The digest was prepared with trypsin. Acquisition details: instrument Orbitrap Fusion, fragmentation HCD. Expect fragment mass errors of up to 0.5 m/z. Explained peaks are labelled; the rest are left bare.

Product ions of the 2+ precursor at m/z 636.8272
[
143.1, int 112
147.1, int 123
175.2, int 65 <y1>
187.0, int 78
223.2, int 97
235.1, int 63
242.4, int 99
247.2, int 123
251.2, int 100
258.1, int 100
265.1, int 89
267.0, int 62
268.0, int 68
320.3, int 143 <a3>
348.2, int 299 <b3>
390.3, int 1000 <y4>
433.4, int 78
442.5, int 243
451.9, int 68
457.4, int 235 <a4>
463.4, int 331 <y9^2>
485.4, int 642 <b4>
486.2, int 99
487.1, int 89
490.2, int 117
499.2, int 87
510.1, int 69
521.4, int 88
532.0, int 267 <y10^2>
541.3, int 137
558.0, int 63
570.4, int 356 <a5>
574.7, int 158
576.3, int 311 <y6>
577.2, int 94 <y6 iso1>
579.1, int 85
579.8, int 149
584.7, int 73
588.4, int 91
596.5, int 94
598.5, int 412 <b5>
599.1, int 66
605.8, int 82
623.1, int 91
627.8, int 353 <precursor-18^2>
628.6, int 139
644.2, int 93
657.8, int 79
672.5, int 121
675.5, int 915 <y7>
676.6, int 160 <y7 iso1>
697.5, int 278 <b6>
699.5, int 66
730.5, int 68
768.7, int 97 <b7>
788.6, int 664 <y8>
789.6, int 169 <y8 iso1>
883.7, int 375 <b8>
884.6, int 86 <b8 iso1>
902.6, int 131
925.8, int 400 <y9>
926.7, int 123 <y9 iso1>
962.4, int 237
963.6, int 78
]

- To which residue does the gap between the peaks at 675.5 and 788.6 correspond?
  Gap of 113.1 observed, consistent with residue mass 113.1 for leucine or isoleucine (L/I).

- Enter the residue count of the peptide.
  12 residues.

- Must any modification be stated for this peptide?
  Yes. On the peptide: cyclisation to pyroglutamate on the N-terminus.

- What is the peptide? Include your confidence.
  [Gln->pyro-Glu]-QVHHIVADSGAR (prob. 0.99)

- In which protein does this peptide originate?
  AMP-binding protein (KEC54_18830, A0AAX3WAI3), residues 90 to 101; it is shared, with other genes numbering 1.

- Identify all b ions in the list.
  b3, b4, b5, b6, b7 and b8.